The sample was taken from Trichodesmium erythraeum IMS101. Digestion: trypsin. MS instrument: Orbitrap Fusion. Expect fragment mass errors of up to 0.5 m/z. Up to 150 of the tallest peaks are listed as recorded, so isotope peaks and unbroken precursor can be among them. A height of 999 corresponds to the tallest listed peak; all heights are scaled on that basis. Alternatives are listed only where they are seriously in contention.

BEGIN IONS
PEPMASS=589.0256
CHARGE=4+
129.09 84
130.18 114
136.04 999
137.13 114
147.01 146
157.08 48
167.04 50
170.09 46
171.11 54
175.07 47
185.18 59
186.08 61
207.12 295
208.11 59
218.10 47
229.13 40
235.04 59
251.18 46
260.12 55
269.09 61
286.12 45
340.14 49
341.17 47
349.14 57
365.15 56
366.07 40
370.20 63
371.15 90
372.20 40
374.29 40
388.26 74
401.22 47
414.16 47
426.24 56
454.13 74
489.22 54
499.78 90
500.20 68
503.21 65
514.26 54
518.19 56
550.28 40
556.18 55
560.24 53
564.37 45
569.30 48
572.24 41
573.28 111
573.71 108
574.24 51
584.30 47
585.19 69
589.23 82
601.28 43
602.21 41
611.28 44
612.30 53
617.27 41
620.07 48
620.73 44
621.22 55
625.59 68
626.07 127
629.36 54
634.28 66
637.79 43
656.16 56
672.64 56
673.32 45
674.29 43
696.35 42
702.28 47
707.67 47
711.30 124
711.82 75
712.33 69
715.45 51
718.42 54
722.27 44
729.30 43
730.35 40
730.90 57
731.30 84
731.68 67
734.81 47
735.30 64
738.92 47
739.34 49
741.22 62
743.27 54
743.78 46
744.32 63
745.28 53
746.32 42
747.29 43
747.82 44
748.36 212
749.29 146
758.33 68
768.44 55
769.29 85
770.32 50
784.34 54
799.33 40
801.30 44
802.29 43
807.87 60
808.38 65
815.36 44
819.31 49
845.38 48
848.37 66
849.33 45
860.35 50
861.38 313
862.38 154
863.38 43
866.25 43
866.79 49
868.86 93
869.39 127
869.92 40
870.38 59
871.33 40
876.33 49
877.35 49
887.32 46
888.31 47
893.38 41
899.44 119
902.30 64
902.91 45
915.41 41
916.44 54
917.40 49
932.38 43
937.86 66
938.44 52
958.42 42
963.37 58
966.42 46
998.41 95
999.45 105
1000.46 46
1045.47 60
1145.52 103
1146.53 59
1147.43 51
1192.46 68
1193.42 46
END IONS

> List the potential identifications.
YANMHSDIFEFHLNMDQIK (0.99)

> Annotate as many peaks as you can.
129.09 (y1-H2O) | 136.04 (imm Y) | 147.01 (y1) | 207.12 (a2) | 235.04 (b2) | 260.12 (y2) | 349.14 (b3) | 371.15 (y3-NH3) | 388.26 (y3) | 499.78 (y8^2) | 503.21 (y4) | 573.28 (y9^2) | 634.28 (y5) | 711.30 (y11^2) | 731.30 (y6-NH3) | 748.36 (y6) | 819.31 (b7) | 861.38 (y7) | 862.38 (y7 13C) | 869.39 (y14^2) | 932.38 (b8) | 998.41 (y8) | 1145.52 (y9) | 1146.53 (y9 13C)

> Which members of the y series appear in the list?
y1, y2, y3, y4, y5, y6, y7, y8, y9, y11 and y14.

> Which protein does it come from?
Heme utilization protein HuvX (Tery_2539, Q111T3), residues 48 to 66.